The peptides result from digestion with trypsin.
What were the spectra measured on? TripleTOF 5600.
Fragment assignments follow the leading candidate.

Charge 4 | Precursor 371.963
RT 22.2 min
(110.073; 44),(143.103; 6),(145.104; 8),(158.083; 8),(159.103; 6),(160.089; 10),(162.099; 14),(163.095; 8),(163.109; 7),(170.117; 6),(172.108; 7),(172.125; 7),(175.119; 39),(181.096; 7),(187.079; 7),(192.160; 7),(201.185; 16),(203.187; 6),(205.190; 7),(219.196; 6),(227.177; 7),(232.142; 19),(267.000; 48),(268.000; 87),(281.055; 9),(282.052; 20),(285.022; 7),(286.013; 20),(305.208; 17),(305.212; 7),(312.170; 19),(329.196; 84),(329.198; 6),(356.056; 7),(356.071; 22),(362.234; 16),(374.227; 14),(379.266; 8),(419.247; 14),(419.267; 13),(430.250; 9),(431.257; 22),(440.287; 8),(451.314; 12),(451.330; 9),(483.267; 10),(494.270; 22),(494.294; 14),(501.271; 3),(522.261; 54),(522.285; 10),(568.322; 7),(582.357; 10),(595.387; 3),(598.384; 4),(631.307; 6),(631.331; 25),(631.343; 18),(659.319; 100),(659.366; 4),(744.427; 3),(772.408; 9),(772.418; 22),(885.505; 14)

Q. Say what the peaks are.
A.
y1 +R: 175.12
y2 +G: 232.14
y3 +P: 329.20
y5 +AT: 501.27
b1 +[+304.2054]-G: 362.23
b2 +C[+57.0215]: 522.26
b3 +H: 659.32
b4 +L: 772.41
b5 +L: 885.51
y3-NH3: 312.17
y5-H2O: 483.27
a2: 494.27
a3: 631.33
internal LL: 227.18
immonium H: 110.07
cleaved tag: 305.21

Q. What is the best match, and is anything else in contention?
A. [+304.2054]-GC[+57.0215]HLLVATPGR - 99%

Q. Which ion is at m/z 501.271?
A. For m/z 501.271, the assignment is y5: the last 5 residues (ATPGR), charge 1+.

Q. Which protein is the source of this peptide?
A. RNA helicase (DDX3X, A0ABI7VTC2), residues 316 to 326; number of other genes with the same peptide: 1.